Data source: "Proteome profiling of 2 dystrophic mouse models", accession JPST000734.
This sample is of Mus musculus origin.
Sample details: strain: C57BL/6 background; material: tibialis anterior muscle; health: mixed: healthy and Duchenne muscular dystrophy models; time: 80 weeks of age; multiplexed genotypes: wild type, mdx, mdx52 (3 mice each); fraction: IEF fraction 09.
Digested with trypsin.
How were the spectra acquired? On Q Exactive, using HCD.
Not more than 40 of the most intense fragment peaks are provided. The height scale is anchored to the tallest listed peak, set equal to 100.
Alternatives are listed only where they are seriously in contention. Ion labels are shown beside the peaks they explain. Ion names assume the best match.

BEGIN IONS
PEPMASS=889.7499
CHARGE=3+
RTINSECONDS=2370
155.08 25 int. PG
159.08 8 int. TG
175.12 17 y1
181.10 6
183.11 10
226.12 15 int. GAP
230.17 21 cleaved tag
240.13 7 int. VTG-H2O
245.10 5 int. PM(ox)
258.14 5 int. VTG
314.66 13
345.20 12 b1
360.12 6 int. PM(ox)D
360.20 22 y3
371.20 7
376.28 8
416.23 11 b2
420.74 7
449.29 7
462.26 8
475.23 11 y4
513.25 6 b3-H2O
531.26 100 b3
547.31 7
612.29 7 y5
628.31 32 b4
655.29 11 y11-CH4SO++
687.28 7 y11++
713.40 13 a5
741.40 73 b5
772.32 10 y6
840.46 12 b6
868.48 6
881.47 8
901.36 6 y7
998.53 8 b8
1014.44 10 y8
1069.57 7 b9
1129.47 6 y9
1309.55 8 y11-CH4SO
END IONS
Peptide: (tmt)-DADPLVTGAPGAPM(ox)DLQ(deam)C(cam)HDANR [moderate, 80%]; (tmt)-DADPLVTGAP(ox)GAPMDLQ(deam)C(cam)HDANR [very low, 10%]; (tmt)-DADPLVTGAPGAP(ox)MDLQ(deam)C(cam)HDANR [very low, 5%]
The fragments leave the site open.
Taxon: Mus musculus